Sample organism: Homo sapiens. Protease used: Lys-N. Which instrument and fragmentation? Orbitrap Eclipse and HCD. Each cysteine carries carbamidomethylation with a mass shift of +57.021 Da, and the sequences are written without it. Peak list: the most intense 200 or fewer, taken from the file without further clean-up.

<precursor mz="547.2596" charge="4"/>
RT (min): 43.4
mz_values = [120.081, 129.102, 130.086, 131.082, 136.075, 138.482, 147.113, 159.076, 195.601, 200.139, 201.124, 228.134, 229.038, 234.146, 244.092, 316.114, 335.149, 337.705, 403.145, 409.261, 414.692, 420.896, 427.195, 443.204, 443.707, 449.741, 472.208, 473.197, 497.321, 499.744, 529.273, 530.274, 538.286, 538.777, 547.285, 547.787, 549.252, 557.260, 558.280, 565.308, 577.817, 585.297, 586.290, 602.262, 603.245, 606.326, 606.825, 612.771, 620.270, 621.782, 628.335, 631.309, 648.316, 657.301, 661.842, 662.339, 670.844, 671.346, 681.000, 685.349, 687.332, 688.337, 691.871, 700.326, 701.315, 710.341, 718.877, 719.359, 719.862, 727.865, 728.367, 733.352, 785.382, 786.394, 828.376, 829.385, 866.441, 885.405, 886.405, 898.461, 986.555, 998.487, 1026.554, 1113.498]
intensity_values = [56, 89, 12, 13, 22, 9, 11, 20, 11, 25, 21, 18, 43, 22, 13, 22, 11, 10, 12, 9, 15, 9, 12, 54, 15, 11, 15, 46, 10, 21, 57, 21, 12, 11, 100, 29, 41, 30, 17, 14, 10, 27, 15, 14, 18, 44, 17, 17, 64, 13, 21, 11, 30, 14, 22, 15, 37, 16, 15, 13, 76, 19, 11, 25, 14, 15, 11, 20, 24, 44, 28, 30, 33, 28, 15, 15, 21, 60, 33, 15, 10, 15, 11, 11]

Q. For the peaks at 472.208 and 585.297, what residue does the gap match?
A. Difference 113.089, in line with leucine or isoleucine (L/I) (residue mass 113.084).

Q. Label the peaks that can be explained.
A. 335.149 = y2 +CR; 472.208 = y3 +H; 585.297 = y4 +L; 700.326 = y5 +D; 828.376 = y7 +GA; 414.692 = y7²⁺; 885.405 = y8 +G; 443.204 = y8²⁺; 998.487 = y9 +L; 499.744 = y9²⁺; 1113.498 = y10 +D; 557.260 = y10²⁺; 621.782 = y11²⁺ +E; 657.301 = y12²⁺ +A; 200.139 = b2 +KA; 687.332 = b7; 612.771 = y11-H2O²⁺; 228.134 = internal LGG; 244.092 = internal GAD; 316.114 = internal GEE; 403.145 = internal SAED; 443.707 = y8²⁺+i; 688.337 = b7+i; 829.385 = y7+i; 886.405 = y8+i

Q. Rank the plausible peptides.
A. KAATGEEVSAEDLGGADLHCR 99%
Further peaks fit a co-eluting peptide: KDNDFLNEGQKLHVGEESK (4+), giving 147.113 = y1; 234.146 = y2; 473.197 = b4; 549.252 = y5; 620.270 = b5; 648.316 = y6; 733.352 = b6; 785.382 = y7; 898.461 = y8; 1026.554 = y9